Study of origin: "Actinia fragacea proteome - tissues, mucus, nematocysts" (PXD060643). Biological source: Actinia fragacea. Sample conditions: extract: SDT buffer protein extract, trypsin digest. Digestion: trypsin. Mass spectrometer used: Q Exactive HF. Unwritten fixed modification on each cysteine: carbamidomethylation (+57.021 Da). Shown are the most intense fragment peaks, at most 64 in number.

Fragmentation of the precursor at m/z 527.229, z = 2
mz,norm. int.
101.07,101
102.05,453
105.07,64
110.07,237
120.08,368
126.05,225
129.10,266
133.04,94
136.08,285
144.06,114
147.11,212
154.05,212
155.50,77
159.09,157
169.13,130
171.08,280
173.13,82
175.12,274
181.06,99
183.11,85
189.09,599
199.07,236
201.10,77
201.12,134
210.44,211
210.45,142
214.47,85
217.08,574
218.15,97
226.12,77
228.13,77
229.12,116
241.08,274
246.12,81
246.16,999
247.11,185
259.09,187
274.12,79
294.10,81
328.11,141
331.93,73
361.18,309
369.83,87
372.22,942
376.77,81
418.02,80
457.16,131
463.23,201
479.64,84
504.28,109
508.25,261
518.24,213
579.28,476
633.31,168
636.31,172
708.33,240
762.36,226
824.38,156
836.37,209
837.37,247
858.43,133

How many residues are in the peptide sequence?
The peptide has 9 residues.

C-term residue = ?
R, that is, arginine.

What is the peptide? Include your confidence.
ESEEAFDAR, 0.99

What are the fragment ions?
- a1, 102.05
- Imm-F, 120.08
- y1, 175.12
- a2, 189.09
- b2-H2O, 199.07
- b2, 217.08
- EE-H2O internal, 241.08
- y2, 246.16
- EE internal, 259.09
- b3-H2O, 328.11
- y3, 361.18
- b4-H2O, 457.16
- y4, 508.25
- y5, 579.28
- y6, 708.33
- y7, 837.37

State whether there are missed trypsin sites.
No missed cleavages.

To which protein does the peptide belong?
Cytochrome c oxidase subunit 5A, mitochondrial (LOC116286447, A0A6P8GZ86, Actinia tenebrosa), residues 34 to 42.

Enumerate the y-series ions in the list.
y1, y2, y3, y4, y5, y6 and y7.

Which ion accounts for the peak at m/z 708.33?
m/z 708.33 = y6; the last 6 residues (EAFDAR), charge 1+.